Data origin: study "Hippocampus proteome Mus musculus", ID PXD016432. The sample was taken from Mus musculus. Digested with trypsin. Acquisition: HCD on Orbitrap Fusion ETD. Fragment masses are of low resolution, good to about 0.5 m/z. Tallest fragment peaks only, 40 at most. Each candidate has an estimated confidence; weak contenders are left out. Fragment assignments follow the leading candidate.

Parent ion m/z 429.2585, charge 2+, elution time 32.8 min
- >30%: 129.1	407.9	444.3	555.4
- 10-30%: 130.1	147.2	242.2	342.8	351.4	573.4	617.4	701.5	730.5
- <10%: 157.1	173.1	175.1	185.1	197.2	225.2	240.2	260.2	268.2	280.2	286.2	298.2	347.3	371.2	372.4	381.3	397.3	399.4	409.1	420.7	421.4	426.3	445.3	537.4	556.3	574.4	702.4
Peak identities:
147.2 y1
260.2 y2
347.3 y3
444.3 y4
573.4 y5
701.5 y6
351.4 y6 2+
157.1 b1
242.2 y2-H2O
426.3 y4-H2O
268.2 b2-NH3
397.3 b3-NH3
129.1 a1
445.3 y4 13C
574.4 y5 13C
702.4 y6 13C
Match: (carb)-LKEPSIK (60%); alternatively (carb)-LKEPSLK (25%)
Leucine and isoleucine cannot be told apart here.
Precursor neutral mass: 856.502 Da